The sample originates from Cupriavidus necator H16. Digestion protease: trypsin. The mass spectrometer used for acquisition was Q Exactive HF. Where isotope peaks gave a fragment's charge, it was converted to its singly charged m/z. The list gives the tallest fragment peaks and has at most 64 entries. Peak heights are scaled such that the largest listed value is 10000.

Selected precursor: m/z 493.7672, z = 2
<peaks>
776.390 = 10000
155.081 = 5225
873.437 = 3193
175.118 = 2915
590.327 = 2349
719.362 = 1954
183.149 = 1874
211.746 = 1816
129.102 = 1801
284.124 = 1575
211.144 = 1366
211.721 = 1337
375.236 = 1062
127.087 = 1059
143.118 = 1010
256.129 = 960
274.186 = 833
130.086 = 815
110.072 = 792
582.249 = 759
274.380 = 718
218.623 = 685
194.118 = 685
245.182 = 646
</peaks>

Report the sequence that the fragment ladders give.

The precursor ion (m/z 493.7672, charge 2+) has a neutral mass of 985.520 Da.

y series (read from the C-terminus; start 19.018, water plus a proton):
y1 175.118: +156.100 = R
y2 274.186: +99.068 = V
y3 375.236: +101.050 = T
y5 590.327: +215.091 = a gap, perhaps N + T, or Q + S
y6 719.362: +129.035 = E
y7 776.390: +57.028 = G
y8 873.437: +97.047 = P
From the end of the y ladder to the whole peptide (MH+): 113.09 = L/I

The steps fix LPGE(215.091 Da)TVR, where a mass stands for residues that they leave open. I and L are not distinguished.

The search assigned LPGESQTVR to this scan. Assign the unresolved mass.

215.091 Da is SQ, whose residues add up to 215.091.
Total: 985.519 Da calculated, 985.520 Da from the precursor.

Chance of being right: 0.99
Marked peaks: 175.12 -> y1, 274.19 -> y2, 375.24 -> y3, 590.33 -> y5, 719.36 -> y6, 776.39 -> y7, 873.44 -> y8, 211.14 -> b2, 183.15 -> a2, 127.09 -> int(PG-CO), 155.08 -> int(PG), 284.12 -> int(PGE)